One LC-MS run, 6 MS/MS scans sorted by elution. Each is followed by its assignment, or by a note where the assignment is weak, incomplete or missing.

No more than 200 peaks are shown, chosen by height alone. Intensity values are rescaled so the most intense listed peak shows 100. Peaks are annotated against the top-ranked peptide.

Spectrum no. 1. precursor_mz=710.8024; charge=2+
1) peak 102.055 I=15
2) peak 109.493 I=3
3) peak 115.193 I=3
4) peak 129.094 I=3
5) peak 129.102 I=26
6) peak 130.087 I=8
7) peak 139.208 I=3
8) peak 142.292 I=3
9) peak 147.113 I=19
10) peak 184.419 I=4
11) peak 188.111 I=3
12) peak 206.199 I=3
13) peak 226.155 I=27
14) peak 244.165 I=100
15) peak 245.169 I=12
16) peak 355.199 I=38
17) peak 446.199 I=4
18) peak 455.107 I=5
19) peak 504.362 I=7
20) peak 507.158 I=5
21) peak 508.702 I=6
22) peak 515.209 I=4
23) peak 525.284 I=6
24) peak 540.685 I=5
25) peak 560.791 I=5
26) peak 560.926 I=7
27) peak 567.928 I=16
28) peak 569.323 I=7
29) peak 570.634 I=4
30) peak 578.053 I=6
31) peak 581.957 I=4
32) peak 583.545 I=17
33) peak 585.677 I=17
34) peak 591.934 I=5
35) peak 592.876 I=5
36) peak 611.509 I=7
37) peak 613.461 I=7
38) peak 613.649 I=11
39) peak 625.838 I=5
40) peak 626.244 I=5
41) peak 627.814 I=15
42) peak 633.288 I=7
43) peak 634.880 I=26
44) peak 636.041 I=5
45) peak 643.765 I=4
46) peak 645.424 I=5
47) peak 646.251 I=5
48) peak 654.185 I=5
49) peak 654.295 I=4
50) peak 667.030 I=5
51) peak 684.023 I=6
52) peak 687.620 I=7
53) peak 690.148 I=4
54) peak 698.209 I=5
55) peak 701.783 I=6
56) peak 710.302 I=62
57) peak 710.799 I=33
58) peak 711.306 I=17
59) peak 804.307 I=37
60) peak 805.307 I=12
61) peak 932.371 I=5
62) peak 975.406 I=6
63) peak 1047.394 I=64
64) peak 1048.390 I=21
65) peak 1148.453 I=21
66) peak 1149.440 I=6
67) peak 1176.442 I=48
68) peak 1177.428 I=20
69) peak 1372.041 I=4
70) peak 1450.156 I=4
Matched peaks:
y1	147.11
y2	244.17
b4	446.20
b7	804.31
b8	932.37
b9	1047.39
b10	1176.44
y1-H2O	129.10
y1-NH3	130.09
y2-H2O	226.16
y3-H2O	355.20
precursor-NH3(2+)	701.78
precursor(2+)	710.30
Imm-E	102.06
y2 13C	245.17
precursor(2+) 13C	710.80
precursor(2+) 13C2	711.31
b7 13C	805.31
b9 13C	1048.39
Match: SSDRENDQDEPK isolated at M+1
Certainty: 99%
Modifications: none | Molecular formula: C54H86N18O27 | Bonds covered: 6 of 11 | From protein: WD repeat-containing protein YMR102C (YMR102C, Q03177) | Organism: Saccharomyces cerevisiae

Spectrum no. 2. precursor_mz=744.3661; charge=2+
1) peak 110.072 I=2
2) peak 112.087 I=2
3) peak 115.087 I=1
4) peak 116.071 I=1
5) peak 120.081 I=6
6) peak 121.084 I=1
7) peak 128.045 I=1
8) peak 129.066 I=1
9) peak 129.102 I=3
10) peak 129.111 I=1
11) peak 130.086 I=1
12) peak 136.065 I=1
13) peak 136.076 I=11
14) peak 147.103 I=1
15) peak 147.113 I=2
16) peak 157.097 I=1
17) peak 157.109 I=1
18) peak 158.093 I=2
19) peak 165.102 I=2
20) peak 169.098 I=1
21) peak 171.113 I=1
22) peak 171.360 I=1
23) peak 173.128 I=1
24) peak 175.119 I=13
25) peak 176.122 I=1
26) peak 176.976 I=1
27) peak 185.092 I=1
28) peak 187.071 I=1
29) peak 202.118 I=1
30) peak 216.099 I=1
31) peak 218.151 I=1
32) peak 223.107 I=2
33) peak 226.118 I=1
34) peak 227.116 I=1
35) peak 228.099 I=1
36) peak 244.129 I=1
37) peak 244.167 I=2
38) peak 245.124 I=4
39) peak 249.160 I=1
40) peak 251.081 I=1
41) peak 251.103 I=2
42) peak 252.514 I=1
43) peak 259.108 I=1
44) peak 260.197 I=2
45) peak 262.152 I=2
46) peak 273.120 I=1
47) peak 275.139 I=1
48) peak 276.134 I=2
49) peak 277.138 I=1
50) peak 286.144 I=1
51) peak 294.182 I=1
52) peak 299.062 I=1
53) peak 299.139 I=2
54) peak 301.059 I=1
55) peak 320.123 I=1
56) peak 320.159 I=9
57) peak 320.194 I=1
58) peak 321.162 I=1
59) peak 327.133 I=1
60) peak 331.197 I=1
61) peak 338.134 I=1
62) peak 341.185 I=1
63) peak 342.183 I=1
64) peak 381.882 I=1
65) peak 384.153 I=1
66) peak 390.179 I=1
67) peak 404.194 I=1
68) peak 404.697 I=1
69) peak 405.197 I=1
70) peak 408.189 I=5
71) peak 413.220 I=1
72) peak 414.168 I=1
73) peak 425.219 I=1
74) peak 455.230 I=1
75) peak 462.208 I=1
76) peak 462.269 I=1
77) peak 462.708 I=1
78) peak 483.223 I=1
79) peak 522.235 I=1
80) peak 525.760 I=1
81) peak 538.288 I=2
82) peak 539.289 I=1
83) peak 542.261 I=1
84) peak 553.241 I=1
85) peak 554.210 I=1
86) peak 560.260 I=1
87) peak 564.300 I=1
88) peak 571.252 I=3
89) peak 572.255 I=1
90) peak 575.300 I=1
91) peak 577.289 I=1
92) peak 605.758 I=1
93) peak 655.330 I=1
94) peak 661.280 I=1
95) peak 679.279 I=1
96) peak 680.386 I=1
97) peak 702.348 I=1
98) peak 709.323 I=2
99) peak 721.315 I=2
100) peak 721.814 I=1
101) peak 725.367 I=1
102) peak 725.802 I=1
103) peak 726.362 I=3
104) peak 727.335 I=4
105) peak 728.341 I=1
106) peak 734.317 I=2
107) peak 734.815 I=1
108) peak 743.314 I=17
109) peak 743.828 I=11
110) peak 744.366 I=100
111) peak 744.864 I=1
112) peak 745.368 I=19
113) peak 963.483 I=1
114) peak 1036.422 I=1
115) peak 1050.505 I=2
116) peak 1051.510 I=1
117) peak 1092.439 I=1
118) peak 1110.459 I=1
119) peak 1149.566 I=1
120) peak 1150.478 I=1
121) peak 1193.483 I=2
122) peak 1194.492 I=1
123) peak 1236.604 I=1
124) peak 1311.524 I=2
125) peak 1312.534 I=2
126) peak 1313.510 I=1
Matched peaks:
y1	175.12
y4	462.27
y5	577.29
y9	963.48
y10	1050.51
y10(2+)	525.76
y11	1149.57
y11(2+)	575.30
y12	1236.60
b2	251.10
b3	338.13
y1-H2O	157.11
y1-NH3	158.09
y5-NH3	560.26
b3-H2O	320.12
a2	223.11
Imm-R-NH3	112.09
Imm-Y	136.08
y1 13C	176.12
y10 13C	1051.51
Match: SYSVSSGNKDSSLR isolated at M+1
Certainty: 90%
Modifications: none | Molecular formula: C60H99N19O25 | Bonds covered: 7 of 13 | From protein: Uncharacterized protein JIP4 (JIP4, Q03361) | Organism: Saccharomyces cerevisiae

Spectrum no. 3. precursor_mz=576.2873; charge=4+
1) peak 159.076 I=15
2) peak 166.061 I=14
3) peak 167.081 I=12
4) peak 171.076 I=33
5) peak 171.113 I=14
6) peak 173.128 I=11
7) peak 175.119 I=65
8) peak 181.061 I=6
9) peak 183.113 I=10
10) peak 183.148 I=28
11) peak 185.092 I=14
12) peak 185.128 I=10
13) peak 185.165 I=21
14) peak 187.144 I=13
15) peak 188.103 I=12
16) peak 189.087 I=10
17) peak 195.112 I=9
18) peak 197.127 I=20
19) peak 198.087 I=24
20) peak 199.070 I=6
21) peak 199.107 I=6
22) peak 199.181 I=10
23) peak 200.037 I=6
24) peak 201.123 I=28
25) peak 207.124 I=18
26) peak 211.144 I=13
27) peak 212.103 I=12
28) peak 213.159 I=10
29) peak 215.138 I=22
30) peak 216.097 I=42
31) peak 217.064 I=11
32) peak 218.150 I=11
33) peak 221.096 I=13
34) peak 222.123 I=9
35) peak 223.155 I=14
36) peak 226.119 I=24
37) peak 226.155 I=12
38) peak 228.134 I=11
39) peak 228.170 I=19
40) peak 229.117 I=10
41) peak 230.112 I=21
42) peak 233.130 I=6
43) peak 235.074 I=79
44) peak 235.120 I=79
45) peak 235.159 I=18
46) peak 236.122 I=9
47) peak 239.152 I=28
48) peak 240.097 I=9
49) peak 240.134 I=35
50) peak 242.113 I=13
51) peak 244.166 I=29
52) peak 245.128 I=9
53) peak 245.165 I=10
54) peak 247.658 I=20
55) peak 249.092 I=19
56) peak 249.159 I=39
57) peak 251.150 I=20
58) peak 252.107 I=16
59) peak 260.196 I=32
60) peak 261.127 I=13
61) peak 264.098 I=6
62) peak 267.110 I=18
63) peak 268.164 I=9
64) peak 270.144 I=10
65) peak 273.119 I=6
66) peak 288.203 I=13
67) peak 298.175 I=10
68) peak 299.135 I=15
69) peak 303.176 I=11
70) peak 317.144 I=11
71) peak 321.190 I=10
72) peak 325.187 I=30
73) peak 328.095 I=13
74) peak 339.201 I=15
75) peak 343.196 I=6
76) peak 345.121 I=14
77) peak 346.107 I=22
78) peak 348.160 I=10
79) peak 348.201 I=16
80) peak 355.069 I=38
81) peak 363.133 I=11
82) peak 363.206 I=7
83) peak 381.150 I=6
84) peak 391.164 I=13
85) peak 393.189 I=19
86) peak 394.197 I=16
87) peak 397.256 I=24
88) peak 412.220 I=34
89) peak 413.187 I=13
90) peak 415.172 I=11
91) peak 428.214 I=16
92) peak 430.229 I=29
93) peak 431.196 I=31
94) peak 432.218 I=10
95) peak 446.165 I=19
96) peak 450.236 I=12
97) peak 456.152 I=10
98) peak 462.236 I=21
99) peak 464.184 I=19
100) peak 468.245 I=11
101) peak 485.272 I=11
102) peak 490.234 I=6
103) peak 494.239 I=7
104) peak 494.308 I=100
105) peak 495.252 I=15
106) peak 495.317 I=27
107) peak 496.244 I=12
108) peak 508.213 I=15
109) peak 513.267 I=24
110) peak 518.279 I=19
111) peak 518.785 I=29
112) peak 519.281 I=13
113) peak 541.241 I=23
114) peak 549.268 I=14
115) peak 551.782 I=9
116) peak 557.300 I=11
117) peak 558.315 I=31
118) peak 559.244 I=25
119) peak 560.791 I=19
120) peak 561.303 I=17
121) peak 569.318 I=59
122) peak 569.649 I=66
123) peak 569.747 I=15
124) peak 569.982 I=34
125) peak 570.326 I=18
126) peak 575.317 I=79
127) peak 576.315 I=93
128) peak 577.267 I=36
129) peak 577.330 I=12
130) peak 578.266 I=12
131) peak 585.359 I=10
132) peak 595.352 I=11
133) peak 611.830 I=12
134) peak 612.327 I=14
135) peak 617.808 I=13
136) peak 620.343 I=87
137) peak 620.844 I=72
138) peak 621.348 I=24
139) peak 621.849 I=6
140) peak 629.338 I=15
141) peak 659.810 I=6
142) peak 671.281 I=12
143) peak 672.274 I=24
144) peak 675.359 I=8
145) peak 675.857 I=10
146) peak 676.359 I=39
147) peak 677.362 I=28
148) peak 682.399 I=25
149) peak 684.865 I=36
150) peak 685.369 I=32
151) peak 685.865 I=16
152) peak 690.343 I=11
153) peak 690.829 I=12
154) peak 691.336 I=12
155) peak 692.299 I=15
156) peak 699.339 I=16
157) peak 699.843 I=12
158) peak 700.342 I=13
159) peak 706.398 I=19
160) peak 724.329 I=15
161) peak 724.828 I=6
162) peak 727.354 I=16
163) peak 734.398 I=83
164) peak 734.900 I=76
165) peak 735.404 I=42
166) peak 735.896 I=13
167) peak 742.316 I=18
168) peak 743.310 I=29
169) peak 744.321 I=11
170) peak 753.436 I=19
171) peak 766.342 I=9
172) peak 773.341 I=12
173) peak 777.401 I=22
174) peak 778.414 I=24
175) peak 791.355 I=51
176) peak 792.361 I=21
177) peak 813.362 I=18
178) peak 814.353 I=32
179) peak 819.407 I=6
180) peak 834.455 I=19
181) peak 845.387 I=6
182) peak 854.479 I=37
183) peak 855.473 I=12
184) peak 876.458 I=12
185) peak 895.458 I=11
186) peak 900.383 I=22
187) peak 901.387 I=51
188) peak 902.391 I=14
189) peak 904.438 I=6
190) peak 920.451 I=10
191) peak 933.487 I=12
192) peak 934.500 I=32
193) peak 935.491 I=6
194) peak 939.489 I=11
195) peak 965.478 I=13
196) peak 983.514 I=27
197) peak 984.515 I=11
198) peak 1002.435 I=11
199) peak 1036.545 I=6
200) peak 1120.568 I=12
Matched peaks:
y2	260.20
y3	397.26
y4	494.31
y4(2+)	247.66
y5	595.35
y6(3+)	228.13
y8	854.48
y9	983.51
y10	1120.57
y10(2+)	560.79
y11(2+)	617.81
y12(2+)	699.34
y16(2+)	920.45
b2	228.17
b4	462.24
b5	561.30
b7	791.36
b8	904.44
b11(2+)	659.81
b12(2+)	724.33
y10-H2O(2+)	551.78
y12-H2O(2+)	690.34
y12-NH3(2+)	690.83
b2-NH3	211.14
b3-NH3	298.18
b7-H2O	773.34
b13-NH3(2+)	766.34
y12-NH3(2+) 13C	691.34
y12(2+) 13C	699.84
y12(2+) 13C2	700.34
b12(2+) 13C	724.83
b7 13C	792.36
y9 13C	984.52
Match: VKSM[+15.9949]VDDIYNHETASTPHIK isolated at M+1
Certainty: 99%
Modifications: oxidation on M4 | Molecular formula: C99H157N27O34S | Bonds covered: 14 of 19 | From protein: Uncharacterized protein YGR237C (YGR237C, P50089) | Organism: Saccharomyces cerevisiae

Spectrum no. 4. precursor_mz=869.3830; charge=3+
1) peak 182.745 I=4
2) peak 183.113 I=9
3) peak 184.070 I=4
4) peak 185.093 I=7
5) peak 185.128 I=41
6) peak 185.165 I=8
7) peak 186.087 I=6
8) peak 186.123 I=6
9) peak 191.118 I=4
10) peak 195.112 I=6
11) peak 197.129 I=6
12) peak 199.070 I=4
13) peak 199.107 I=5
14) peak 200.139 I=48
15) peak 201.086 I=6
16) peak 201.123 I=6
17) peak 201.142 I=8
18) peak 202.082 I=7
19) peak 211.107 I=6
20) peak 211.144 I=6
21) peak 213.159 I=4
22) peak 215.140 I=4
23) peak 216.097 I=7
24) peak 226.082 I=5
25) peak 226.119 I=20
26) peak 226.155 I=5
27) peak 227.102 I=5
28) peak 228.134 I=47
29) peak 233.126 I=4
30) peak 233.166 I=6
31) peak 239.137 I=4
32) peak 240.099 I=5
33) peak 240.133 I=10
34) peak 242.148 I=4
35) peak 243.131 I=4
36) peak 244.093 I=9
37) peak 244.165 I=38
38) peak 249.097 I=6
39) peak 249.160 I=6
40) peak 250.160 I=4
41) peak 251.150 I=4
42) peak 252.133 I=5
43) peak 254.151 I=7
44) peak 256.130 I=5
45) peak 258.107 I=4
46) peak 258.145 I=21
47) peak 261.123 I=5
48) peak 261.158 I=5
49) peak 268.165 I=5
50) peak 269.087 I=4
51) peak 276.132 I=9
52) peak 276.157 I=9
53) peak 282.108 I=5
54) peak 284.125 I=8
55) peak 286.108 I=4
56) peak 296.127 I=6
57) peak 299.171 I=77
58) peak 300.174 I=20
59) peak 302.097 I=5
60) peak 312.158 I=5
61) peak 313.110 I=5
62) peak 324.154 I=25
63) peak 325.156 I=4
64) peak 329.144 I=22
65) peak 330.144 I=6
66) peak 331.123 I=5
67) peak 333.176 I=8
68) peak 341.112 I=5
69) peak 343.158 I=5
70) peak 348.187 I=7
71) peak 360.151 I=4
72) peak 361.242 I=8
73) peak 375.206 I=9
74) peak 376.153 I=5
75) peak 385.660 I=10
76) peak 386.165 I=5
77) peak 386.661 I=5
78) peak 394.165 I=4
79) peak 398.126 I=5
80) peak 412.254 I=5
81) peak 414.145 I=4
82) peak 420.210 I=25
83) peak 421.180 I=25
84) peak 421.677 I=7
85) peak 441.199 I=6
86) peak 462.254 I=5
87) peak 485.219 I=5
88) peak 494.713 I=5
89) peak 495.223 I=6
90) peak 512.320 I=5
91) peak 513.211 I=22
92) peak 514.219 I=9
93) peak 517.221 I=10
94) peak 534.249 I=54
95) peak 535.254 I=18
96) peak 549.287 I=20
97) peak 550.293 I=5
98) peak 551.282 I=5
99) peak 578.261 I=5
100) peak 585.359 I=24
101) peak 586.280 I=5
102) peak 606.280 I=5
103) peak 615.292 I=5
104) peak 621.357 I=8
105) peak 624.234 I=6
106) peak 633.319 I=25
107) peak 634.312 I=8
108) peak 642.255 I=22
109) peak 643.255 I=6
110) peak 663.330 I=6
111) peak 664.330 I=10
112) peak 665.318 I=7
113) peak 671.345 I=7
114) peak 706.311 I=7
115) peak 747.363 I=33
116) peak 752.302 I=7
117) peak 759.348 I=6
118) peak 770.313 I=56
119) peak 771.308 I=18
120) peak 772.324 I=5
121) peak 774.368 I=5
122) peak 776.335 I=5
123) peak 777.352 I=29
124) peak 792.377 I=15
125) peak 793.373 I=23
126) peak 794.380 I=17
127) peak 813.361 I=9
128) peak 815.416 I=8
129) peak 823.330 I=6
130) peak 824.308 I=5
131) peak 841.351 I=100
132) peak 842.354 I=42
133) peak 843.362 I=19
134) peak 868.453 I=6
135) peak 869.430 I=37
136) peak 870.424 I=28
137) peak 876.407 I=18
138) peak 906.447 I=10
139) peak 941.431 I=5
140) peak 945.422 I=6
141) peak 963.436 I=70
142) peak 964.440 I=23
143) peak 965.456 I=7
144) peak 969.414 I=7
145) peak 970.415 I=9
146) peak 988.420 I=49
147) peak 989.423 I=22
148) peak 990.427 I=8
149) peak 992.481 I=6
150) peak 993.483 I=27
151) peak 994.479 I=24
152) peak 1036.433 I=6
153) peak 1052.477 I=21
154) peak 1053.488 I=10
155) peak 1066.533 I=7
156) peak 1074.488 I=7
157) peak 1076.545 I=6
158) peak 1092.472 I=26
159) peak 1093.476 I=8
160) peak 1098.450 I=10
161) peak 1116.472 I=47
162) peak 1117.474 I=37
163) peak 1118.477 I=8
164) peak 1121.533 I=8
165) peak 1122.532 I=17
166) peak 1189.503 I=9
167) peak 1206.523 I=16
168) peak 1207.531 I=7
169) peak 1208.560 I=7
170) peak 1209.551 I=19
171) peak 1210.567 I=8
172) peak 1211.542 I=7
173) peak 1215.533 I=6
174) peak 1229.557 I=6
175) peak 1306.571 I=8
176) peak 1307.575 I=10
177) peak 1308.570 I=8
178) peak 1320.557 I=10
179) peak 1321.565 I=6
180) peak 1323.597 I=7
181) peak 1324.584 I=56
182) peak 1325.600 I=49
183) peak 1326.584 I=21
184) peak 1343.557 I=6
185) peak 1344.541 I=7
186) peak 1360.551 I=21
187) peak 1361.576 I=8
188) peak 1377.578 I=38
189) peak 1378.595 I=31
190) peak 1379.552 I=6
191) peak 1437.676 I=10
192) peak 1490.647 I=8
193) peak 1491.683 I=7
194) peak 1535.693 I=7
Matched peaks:
y2	276.16
y3	333.18
y4	420.21
y5	534.25
y6	633.32
y7	747.36
y8	876.41
y9	963.44
y10	1092.47
y11	1206.52
y12	1320.56
y13	1377.58
y14	1490.65
b3	414.15
b4	513.21
b5	642.26
b6	770.31
b6(2+)	385.66
b7	841.35
b7(2+)	421.18
b8	988.42
b8(2+)	494.71
b9	1116.47
b10	1229.56
b10(2+)	615.29
y2-H2O	258.15
y5-NH3	517.22
y9-H2O	945.42
y11-NH3	1189.50
y13-NH3	1360.55
b2-H2O	249.10
b5-H2O	624.23
b6-CH4SO	706.31
b6-H2O	752.30
b7-CH4SO	777.35
b7-H2O	823.33
b7-NH3	824.31
b8-H2O	970.42
b9-CH4SO	1052.48
b9-H2O	1098.45
b10-H2O	1211.54
b10-H2O(2+)	606.28
b14-H2O(2+)	813.36
a4	485.22
internal-NS-H2O	184.07
internal-NS	202.08
internal-NE-CO	216.10
internal-NE-H2O	226.08
internal-EQ-H2O	240.10
internal-QI	242.15
internal-NE	244.09
internal-EQ	258.11
internal-FQ	276.13
internal-QIG	299.17
internal-EQA	329.14
internal-NES	331.12
internal-ENV	343.16
internal-M[+15.9949]VE	376.15
internal-QIG 13C	300.17
b6(2+) 13C	386.17
b7(2+) 13C	421.68
b4 13C	514.22
y5 13C	535.25
b5 13C	643.26
b7 13C	842.35
b7 13C2	843.36
y9 13C	964.44
b8 13C	989.42
b8 13C2	990.43
b9-CH4SO 13C	1053.49
y10 13C	1093.48
b9 13C	1117.47
b9 13C2	1118.48
y11 13C	1207.53
y12 13C	1321.57
Match: [+42.0106]-HSM[+15.9949]VEQAFQIGNNESENVNSGEK
Certainty: 65%

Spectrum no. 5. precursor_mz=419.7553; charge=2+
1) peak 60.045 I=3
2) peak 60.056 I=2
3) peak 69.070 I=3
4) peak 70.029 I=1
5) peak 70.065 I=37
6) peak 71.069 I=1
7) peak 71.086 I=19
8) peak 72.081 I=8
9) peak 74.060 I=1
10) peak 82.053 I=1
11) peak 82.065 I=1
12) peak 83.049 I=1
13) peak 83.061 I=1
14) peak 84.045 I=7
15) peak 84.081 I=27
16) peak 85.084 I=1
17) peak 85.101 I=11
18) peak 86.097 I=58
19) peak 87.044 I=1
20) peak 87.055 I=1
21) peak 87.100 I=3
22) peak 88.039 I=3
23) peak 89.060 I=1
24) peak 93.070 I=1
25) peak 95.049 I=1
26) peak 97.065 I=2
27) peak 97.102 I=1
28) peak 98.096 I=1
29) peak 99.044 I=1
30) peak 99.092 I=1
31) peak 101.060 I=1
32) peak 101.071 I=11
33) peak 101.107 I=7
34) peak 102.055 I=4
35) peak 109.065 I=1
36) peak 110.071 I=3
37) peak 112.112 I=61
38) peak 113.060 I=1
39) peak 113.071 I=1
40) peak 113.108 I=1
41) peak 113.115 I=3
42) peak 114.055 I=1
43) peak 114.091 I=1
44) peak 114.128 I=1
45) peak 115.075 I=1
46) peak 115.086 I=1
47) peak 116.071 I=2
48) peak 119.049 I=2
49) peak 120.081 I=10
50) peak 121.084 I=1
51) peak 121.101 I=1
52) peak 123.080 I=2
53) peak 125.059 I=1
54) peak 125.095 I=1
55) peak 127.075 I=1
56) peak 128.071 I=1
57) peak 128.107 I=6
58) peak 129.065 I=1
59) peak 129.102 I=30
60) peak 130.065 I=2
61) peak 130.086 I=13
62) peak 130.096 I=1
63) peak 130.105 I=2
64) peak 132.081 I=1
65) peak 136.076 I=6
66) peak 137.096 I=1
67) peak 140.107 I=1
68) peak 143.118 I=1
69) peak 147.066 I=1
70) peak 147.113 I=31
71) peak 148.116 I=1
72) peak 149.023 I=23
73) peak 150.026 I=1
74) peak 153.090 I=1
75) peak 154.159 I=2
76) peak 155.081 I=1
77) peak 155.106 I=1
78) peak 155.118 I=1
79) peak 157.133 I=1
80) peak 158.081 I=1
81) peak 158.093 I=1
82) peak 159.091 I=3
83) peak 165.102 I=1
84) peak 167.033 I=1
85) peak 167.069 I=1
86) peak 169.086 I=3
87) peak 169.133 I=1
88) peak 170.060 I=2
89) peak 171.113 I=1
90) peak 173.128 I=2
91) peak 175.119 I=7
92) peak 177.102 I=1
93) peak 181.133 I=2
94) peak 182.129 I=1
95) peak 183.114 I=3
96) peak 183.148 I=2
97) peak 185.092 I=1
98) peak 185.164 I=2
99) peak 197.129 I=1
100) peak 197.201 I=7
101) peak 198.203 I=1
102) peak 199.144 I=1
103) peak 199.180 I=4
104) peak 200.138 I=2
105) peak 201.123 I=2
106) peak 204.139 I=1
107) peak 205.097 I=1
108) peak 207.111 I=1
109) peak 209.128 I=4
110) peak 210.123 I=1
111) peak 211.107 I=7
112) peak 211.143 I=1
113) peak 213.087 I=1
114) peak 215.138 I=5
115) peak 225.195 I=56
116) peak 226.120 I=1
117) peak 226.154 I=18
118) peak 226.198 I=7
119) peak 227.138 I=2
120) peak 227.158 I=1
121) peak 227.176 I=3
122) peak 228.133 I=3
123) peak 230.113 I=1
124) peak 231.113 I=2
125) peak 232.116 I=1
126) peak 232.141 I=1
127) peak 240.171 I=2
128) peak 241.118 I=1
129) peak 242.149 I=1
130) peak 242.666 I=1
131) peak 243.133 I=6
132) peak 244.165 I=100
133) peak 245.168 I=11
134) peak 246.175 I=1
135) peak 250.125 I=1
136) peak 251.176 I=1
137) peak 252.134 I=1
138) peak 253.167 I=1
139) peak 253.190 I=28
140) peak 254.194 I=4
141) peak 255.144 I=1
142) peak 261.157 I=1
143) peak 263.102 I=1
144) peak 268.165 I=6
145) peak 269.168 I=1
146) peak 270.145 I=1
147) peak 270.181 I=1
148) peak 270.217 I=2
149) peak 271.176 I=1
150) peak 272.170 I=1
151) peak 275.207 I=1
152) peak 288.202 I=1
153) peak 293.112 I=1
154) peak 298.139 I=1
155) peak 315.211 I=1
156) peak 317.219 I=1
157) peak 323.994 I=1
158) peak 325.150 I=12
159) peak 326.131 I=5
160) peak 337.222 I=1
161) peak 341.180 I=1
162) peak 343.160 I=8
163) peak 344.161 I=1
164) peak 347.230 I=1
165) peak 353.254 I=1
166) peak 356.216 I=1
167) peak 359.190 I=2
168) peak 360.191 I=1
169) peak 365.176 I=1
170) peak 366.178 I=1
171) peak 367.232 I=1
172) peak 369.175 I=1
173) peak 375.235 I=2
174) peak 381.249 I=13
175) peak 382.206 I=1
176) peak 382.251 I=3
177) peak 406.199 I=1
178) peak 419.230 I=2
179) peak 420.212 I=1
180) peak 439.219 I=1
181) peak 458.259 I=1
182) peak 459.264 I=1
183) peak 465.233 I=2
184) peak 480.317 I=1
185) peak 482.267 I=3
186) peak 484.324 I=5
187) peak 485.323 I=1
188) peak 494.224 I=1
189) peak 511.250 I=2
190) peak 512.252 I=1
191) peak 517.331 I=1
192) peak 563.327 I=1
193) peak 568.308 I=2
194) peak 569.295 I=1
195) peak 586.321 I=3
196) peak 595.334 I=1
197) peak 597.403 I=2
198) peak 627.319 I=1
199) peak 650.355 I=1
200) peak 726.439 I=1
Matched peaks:
y1	147.11
y2	244.17
y3	359.19
y4	458.26
y5	586.32
b1	140.11
b2	253.19
b3	381.25
b4	480.32
y1-H2O	129.10
y1-NH3	130.09
y2-H2O	226.15
y2-NH3	227.14
y3-H2O	341.18
y5-H2O	568.31
y5-NH3	569.30
a1	112.11
a2	225.20
a3	353.25
internal-DP-CO	185.09
internal-QV-CO	200.14
internal-DP	213.09
internal-QV	228.13
internal-LQ	242.15
internal-QVD	343.16
Imm-P	70.07
Imm-V	72.08
Imm-Q-NH3	84.05
Imm-K-NH3	84.08
Imm-L/I	86.10
Imm-D	88.04
Imm-Q	101.07
Imm-K	101.11
Imm-P 13C	71.07
Imm-K-NH3 13C	85.08
Imm-L/I 13C	87.10
y1 13C	148.12
a2 13C	226.20
y2-H2O 13C	227.16
y2 13C	245.17
b2 13C	254.19
internal-QVD 13C	344.16
y3 13C	360.19
b3 13C	382.25
y4 13C	459.26
Match: [+26.0157]-ILQVDPK
Certainty: 90%
Modifications: an acetaldehyde adduct on the N-terminus | Bonds covered: 6 of 6 | From protein: Serine/threonine-protein kinase HRK1 (HRK1, Q08732) | Organism: Saccharomyces cerevisiae

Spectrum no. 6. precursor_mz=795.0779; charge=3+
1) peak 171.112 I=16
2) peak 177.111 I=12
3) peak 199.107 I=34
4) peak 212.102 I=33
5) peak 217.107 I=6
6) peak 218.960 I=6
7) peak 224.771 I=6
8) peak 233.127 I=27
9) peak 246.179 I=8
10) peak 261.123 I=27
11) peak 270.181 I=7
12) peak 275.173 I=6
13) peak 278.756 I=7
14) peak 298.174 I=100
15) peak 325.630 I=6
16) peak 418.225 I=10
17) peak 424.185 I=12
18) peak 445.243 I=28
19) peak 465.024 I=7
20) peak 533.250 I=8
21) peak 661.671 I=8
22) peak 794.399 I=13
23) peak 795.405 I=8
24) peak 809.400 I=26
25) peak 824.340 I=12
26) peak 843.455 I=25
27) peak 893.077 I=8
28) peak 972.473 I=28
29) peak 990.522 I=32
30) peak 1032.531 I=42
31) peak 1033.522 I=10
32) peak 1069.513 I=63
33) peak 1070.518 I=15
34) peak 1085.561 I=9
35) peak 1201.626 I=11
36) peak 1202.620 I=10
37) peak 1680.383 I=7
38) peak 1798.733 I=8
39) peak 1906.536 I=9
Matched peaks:
y2	246.18
y4	418.23
y5	533.25
y7	809.40
y8	972.47
y9	1069.51
b7	843.46
b8	990.52
b10	1201.63
internal-PYY	424.19
y9 13C	1070.52
b10 13C	1202.62
Match: [+26.0157]-KFELGLEFPNLPYYIDGDVK
Certainty: 35%

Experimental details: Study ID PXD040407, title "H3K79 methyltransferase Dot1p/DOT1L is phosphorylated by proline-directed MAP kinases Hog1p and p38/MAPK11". Sample source (organism): Saccharomyces cerevisiae. Peptides analysed by nano-LC-MS/MS with HCD on an Orbitrap (Q Exactive). Recorded for this sample: material: purified Dot1p protein (gel band). Proteolysis: trypsin. MS used: Q Exactive HF.